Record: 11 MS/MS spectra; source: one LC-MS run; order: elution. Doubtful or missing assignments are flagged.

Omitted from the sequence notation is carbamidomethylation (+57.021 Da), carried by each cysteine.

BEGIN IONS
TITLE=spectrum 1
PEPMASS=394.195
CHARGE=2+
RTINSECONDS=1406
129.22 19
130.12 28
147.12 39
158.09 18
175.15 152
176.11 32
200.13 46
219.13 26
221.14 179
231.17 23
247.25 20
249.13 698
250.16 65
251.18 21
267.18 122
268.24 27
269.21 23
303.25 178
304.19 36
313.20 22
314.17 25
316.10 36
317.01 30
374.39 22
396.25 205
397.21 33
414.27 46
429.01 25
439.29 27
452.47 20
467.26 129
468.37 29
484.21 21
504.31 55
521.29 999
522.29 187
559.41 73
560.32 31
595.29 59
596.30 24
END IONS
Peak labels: none
Likeliest peptide: no peptide assigned

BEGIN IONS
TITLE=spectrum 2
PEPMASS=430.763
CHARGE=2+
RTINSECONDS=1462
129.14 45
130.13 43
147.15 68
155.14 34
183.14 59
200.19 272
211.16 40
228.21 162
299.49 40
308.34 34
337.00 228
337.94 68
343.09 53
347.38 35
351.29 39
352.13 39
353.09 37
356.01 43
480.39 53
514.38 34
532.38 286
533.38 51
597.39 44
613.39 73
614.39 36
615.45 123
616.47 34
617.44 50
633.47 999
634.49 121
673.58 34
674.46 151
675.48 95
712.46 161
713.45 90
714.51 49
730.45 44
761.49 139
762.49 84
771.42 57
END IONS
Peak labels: none
Likeliest peptide: unknown

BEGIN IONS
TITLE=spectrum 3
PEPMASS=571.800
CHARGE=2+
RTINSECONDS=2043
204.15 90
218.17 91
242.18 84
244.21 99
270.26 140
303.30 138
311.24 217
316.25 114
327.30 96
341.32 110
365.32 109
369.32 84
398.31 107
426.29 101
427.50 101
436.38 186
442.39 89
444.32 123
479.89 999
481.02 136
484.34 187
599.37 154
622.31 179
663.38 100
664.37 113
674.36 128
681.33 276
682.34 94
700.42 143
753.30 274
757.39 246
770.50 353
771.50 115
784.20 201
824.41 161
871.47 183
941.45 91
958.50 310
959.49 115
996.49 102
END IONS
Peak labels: 218.17 is y(2), 365.32 is y(3), 599.37 is y(5), 700.42 is y(6), 757.39 is y(7), 871.47 is y(8), 436.38 is y(8)^2, 958.50 is y(9), 479.89 is y(9)^2, 681.33 is b(7), 341.32 is b(7)^2, 996.49 is b(10), 444.32 is y(4)-H2O, 941.45 is y(9)-NH3, 426.29 is b(5)-NH3, 663.38 is b(7)-H2O, 664.37 is b(7)-NH3, 244.21 is a(3), 682.34 is b(7) isotope, 959.49 is y(9) isotope
Likeliest peptide: LASNGTHPFAK (near certain)
Formula: C51H79N15O15

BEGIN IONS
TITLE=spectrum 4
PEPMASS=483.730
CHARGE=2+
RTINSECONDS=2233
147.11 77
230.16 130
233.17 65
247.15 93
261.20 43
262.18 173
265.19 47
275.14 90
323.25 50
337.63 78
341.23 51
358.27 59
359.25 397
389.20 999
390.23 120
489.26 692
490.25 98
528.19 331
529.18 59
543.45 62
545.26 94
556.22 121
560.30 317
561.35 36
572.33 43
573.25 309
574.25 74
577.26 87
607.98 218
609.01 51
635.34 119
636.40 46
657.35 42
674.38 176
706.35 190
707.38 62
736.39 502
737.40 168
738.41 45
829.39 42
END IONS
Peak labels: 147.11 is y(1), 262.18 is y(2), 359.25 is y(3), 577.26 is y(5), 706.35 is y(6), 261.20 is b(2), 341.23 is y(3)-H2O, 489.26 is y(4)-NH3, 560.30 is y(5)-NH3, 233.17 is a(2), 490.25 is y(4)-NH3 isotope, 561.35 is y(5)-NH3 isotope, 707.38 is y(6) isotope
Likeliest peptide: M(+15.99)IEAFPDK (long shot)

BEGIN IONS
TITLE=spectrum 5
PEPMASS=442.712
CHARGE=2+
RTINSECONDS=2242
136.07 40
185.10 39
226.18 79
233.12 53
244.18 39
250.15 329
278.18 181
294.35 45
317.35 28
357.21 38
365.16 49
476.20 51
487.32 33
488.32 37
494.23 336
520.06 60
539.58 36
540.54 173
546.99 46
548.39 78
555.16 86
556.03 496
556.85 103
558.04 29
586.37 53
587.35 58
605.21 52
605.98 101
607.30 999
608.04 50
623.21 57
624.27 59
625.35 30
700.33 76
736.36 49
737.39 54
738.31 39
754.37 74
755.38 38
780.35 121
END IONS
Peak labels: 365.16 is y(3), 494.23 is y(4), 607.30 is y(5), 278.18 is b(2), 476.20 is y(4)-H2O, 250.15 is a(2), 136.07 is imm Y
Likeliest peptide: NYIEAM(+15.99)K (very likely)
Formula: C38H61N9O13S

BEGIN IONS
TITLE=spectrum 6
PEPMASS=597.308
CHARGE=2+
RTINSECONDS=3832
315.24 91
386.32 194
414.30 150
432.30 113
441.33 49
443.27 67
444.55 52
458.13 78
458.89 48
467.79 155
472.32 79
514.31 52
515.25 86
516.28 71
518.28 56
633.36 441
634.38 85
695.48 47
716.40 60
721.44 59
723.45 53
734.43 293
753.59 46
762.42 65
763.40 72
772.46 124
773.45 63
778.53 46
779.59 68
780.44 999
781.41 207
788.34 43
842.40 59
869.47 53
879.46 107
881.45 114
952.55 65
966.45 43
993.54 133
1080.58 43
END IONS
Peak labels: 633.36 is y(5), 780.44 is y(6), 879.46 is y(7), 993.54 is y(8), 1080.58 is y(9), 315.24 is b(3), 414.30 is b(4), 514.31 is y(4)-H2O, 515.25 is y(4)-NH3, 763.40 is y(6)-NH3, 772.46 is b(7)-H2O, 386.32 is a(4), 634.38 is y(5) isotope, 781.41 is y(6) isotope
Likeliest peptide: LSNVFTQEQK (very likely)
Formula: C52H84N14O18

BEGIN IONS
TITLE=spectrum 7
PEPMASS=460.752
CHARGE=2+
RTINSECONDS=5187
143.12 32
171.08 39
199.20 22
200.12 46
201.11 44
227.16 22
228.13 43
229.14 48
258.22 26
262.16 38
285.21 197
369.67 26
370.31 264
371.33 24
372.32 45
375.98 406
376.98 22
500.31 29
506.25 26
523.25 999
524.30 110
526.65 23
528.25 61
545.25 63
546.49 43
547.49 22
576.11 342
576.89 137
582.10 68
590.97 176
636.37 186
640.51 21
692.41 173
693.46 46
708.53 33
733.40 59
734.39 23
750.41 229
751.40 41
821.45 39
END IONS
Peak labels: 262.16 is y(2), 523.25 is y(4), 636.37 is y(5), 750.41 is y(6), 375.98 is y(6)^2, 171.08 is b(2), 285.21 is b(3), 545.25 is b(5), 506.25 is y(4)-NH3, 733.40 is y(6)-NH3, 528.25 is b(5)-NH3, 143.12 is a(2), 370.31 is a(4), 524.30 is y(4) isotope, 734.39 is y(6)-NH3 isotope, 751.40 is y(6) isotope
Likeliest peptide: GLNIFNSR (very likely)
Formula: C40H65N13O12

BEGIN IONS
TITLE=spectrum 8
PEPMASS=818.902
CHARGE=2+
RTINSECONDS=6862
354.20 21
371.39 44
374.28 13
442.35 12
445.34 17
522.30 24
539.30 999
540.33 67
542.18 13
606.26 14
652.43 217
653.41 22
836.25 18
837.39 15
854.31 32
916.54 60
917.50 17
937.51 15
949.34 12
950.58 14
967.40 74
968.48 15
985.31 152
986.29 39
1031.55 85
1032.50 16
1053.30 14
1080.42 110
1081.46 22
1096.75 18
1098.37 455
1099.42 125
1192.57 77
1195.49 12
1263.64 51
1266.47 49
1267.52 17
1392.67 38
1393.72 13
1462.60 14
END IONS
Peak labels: none
Likeliest peptide: unassigned

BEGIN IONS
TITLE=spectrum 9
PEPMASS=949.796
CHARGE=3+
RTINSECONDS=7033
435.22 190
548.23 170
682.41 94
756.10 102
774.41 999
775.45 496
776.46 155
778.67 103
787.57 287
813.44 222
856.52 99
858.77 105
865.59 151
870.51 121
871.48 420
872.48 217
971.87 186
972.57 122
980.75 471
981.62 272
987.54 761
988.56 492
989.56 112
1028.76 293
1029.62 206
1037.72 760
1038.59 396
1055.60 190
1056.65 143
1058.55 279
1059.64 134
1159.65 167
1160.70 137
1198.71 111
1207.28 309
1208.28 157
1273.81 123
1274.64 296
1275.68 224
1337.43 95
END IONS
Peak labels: none
Likeliest peptide: not identified

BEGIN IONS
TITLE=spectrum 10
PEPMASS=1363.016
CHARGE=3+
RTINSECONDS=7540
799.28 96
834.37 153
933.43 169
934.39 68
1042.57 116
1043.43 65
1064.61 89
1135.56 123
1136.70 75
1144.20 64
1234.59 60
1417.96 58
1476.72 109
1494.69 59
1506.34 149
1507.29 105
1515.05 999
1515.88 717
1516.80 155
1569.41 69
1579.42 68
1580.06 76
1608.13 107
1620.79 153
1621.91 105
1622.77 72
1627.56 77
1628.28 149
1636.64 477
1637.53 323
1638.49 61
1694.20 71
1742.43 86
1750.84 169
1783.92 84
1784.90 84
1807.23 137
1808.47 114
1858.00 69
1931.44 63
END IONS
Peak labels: none
Likeliest peptide: unidentified

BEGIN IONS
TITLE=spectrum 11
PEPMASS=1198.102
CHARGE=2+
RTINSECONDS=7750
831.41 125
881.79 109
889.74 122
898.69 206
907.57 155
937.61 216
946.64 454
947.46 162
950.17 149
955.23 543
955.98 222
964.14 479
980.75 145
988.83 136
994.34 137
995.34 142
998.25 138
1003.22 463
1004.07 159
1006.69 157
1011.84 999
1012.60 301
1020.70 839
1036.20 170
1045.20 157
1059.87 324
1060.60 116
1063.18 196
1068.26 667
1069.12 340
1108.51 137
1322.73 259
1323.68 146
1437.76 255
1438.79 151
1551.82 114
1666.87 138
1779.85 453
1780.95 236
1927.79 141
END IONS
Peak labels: none
Likeliest peptide: unassigned

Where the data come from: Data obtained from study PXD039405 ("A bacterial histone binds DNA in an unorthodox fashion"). Experimental condition: organism: Bdellovibrio bacteriovorus; material: cells; extract: sucrose gradient top fraction (soluble cytosolic proteins); method: LTQ Orbitrap Velos, CID, 120 min stepped gradient. Protease: trypsin. The method of fragmentation was CID. Fragment masses are of low resolution, good to about 0.5 m/z.